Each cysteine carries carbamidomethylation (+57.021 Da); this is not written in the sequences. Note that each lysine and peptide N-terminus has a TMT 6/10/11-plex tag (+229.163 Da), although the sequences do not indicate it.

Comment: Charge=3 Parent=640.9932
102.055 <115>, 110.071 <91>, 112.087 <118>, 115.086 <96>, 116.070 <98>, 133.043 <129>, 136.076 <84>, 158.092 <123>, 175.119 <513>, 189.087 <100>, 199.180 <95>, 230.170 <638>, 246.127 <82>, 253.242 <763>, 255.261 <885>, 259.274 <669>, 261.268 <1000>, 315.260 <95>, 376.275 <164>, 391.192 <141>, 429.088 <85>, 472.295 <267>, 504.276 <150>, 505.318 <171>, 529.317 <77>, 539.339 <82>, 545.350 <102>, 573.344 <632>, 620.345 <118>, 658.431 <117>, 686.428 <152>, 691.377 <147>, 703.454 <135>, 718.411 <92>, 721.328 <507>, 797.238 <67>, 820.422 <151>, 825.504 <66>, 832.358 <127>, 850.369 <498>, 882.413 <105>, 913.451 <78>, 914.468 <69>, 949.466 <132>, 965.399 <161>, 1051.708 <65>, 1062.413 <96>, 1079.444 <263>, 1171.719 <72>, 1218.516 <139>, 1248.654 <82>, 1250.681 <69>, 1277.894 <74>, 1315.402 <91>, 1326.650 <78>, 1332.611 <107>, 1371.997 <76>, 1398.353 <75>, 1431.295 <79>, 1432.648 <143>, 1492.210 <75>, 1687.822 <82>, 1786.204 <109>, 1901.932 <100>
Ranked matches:
  LETIRNDEGCLSER [99%]
PTMs: only the fixed ones
Elemental formula: C75[13C]4H134N23[15N]O29S
Monoisotopic mass: 1919.9574 Da
Explained intensity: 44%
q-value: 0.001
Protein match: Fibrillin 1 (MGAL_10B036187, A0A8B6GUZ8)
Precursor neutral mass: 1919.958 Da
Interpreted peaks: imm. E at 102.055 | imm. R-NH3 at 112.087 | imm. C(cam) at 133.043 | y(1)-NH3 at 158.092 | y(1) at 175.119 | tag ion at 230.170 | a(1) at 315.260 | y(3) at 391.192 | b(2) at 472.295 | y(4) at 504.276 | a(3) at 545.350 | b(3) at 573.344 | a(4) at 658.431 | b(4) at 686.428 | y(6) at 721.328 | b(5)-NH3 at 825.504 | y(7)-H2O at 832.358 | y(7) at 850.369 | y(8) at 965.399 | y(9)-NH3 at 1062.413 | y(9) at 1079.444 | y(10)-NH3 at 1218.516 | y(12)-NH3 at 1432.648

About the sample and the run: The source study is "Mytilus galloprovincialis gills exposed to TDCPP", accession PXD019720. Sample source (organism): Mytilus galloprovincialis. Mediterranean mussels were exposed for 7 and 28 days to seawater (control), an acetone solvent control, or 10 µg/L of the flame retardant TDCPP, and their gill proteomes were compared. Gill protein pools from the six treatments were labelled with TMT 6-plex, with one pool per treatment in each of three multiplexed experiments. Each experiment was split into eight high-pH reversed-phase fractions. Conditions of this sample: run type: fraction series; material: gills; mixed conditions: control, solvent control (acetone) and TDCPP 10 µg/L at 7 and 28 days; extract: high pH reversed-phase peptide fraction; fraction: fraction 2. Digestion enzyme: trypsin. Instrument for these spectra: LTQ Orbitrap Elite.